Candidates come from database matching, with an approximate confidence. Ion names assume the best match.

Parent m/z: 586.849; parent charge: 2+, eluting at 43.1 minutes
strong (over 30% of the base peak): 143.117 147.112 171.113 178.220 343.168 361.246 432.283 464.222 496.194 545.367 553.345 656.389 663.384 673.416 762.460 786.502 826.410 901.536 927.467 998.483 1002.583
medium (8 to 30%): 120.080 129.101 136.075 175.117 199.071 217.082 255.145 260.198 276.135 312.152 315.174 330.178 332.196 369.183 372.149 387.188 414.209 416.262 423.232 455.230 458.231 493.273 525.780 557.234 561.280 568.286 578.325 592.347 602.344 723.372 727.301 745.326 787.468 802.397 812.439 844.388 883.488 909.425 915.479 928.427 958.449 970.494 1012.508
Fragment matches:
129.101: y1-H2O
143.117: a2
147.112: y1
171.113: b2
260.198: y2
361.246: y3
369.183: b4-H2O
387.188: b4
432.283: y4
493.273: y9-NH3++
545.367: y5
578.325: p-NH3++
656.389: y6-NH3
673.416: y6
786.502: y7
812.439: b8
901.536: y8
1002.583: y9
Call: GLTDLQIATLK, probability 0.99
Modifications: none; Formula: C52H93N13O17; Explained intensity: 34%; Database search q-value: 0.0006; Observed mass: 1171.683 Da; Peptide ends: one end was not made by the enzyme; Order not fixed by the main ion series: G1-L2

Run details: Organism(s): Pyropia haitanensis. Sample conditions: material: thalli; treatment: desiccation to 5% relative water content. Digested with trypsin. Spectra were recorded on Orbitrap Fusion Lumos using HCD fragmentation.